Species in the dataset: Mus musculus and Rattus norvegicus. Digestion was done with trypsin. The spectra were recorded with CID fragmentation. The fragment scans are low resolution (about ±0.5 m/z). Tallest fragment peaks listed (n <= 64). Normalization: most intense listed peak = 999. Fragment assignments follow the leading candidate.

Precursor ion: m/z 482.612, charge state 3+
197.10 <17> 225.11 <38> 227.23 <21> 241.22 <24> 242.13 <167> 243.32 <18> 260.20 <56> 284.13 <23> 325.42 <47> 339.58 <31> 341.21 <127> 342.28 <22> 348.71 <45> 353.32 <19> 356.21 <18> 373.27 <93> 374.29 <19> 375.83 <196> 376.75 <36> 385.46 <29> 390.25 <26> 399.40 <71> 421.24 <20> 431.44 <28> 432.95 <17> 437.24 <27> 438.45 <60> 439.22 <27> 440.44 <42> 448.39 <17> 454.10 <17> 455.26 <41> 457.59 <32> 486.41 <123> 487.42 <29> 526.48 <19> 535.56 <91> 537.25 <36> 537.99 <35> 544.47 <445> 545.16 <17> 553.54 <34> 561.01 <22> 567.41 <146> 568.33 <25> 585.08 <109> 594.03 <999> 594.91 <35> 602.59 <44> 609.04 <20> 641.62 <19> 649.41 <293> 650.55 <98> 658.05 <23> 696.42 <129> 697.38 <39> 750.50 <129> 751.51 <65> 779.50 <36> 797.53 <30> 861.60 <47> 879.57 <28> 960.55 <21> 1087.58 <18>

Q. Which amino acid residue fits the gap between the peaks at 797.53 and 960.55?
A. Gap: 163.02 | Match: tyrosine (Y) | Residue mass: 163.06

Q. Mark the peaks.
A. 260.20 y2, 373.27 y3, 486.41 y4, 649.41 y5, 750.50 y6, 375.83 y6 2+, 879.57 y7, 440.44 y7 2+, 553.54 y9 2+, 242.13 b2, 341.21 b3, 567.41 b5, 696.42 b6, 348.71 b6 2+, 797.53 b7, 399.40 b7 2+, 960.55 b8, 537.25 b9 2+, 594.03 b10 2+, 544.47 y9-H2O 2+, 225.11 b2-NH3, 390.25 b7-H2O 2+, 585.08 b10-H2O 2+, 374.29 y3 M+1, 487.42 y4 M+1, 568.33 b5 M+1, 697.38 b6 M+1, 751.51 y6 M+1

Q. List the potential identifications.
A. IQVPEETYLILK
Assignment confidence: confident
Close rivals: none

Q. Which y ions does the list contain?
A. y2, y3, y4, y5, y6, y7 and y9.

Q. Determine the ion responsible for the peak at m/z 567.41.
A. The peak at m/z 567.41 belongs to b5, i.e. the first 5 residues (IQVPE), charge 1+.

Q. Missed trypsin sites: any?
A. The peptide contains none.